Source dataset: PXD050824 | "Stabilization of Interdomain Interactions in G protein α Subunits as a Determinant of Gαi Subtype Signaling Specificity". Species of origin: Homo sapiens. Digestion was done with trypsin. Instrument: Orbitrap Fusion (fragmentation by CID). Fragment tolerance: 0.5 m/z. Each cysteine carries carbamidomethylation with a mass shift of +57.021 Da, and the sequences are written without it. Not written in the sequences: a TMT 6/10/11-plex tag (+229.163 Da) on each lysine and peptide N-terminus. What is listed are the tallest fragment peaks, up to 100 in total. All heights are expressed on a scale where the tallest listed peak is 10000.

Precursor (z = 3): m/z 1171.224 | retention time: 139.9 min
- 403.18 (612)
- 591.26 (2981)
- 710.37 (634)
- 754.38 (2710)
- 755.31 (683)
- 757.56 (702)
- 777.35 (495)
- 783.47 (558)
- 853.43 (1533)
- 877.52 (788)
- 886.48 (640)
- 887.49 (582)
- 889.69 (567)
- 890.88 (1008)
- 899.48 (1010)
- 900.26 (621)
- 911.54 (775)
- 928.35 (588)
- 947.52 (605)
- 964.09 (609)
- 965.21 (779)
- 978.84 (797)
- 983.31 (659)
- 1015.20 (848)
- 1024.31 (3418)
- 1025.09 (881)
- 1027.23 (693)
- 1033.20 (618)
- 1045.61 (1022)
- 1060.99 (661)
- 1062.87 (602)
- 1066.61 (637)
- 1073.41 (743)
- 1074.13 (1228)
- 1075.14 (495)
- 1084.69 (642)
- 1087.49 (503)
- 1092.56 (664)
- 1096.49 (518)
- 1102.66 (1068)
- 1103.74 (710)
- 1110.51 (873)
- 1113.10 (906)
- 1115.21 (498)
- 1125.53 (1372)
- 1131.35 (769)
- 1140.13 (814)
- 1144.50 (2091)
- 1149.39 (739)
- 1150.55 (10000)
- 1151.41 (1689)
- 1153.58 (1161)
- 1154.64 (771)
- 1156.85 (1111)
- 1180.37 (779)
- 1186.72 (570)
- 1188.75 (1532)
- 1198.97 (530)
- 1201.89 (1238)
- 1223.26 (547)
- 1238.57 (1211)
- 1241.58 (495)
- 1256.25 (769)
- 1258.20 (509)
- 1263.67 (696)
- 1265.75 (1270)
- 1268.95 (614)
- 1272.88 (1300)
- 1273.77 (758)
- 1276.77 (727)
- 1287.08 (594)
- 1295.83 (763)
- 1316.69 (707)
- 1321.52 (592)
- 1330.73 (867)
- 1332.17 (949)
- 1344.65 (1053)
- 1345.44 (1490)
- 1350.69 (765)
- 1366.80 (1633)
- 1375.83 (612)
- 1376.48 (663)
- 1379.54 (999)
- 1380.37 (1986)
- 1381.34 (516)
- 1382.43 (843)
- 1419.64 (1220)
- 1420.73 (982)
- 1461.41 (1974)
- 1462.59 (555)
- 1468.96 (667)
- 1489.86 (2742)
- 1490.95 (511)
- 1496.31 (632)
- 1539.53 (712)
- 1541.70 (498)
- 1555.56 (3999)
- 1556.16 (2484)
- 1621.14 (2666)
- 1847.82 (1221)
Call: VAEDLESEGLM[Oxidation]AEEVQAVQQQEVYGMMPR - 0.90
Modified residues: oxidation on M11 | Calculated monoisotopic mass: 3510.6520 Da | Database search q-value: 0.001 | Source protein: Spectrin alpha chain, non-erythrocytic 1 (SPTAN1, Q13813) | Species: Homo sapiens | Precursor neutral mass: 3510.650 Da
Fragment matches:
  403.18 y3
  591.26 y5
  754.38 y6
  755.31 y6 M+1
  757.56 b5
  853.43 y7
  886.48 b6
  1015.20 b17-H2O 2+
  1024.31 b17 2+
  1092.56 y9-H2O
  1102.66 b8
  1103.74 b8 M+1
  1110.51 y9
  1201.89 b20 2+
  1238.57 y10
  1265.75 b21 2+
  1366.80 y11
  1379.54 b23 2+
  1419.64 b11
  1420.73 b11 M+1
  1461.41 b24 2+
  1489.86 b25 2+
  1555.56 b26 2+
  1621.14 b27 2+
  1847.82 b15